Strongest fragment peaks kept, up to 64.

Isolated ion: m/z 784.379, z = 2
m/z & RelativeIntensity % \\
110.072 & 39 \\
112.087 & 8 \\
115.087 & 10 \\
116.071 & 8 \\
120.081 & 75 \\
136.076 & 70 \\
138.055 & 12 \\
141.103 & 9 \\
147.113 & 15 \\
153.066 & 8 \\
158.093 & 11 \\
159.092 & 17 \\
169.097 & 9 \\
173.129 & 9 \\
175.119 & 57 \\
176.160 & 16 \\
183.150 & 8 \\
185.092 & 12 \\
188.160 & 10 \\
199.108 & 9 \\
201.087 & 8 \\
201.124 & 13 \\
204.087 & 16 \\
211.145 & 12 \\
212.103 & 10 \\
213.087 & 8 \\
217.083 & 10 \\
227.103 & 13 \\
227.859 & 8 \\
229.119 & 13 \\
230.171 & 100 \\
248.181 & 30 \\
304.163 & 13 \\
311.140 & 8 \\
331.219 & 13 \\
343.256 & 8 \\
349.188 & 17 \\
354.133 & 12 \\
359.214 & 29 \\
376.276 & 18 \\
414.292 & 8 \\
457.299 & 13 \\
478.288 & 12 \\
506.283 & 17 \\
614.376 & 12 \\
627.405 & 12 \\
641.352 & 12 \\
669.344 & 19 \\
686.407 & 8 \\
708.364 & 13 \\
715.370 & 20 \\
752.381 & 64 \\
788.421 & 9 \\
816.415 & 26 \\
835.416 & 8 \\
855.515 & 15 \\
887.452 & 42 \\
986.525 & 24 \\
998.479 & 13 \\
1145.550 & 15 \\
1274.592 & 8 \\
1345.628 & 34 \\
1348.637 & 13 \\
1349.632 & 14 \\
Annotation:
immonium R-NH3: 112.087
immonium F: 120.081
immonium Y: 136.076
y1-NH3: 158.093
y1: 175.119
intact tag: 230.171
y2: 304.163
a1: 331.219
b1: 359.214
a2: 478.288
b2: 506.283
a3: 641.352
b3: 669.344
parent-CH4SO^2: 752.381
a4: 788.421
b4: 816.415
y7-CH4SO: 835.416
b5: 887.452
b6: 986.525
y8-CH4SO: 998.479
y9-CH4SO: 1145.550
Proposed sequence: [TMT6plex]-EFYFAVM[Oxidation]MER
Chance of being right: 50%
Competing matches: [TMT6plex]-EFYFAVMM[Oxidation]ER (45%)
Positional isomers that this scan does not fully resolve.
Measured neutral mass: 1566.743 Da

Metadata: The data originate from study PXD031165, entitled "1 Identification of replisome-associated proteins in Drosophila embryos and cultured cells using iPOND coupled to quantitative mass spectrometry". Species of origin: Drosophila melanogaster. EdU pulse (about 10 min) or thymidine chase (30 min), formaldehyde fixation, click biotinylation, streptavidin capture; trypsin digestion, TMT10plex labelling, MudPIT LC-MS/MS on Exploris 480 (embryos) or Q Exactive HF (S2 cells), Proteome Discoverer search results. The sample: extract: iPOND streptavidin pull-down of EdU-labelled nascent chromatin; multiplexed conditions: EdU pulse and thymidine chase replicates. The proteins had been digested by trypsin. Method used for fragmentation: HCD.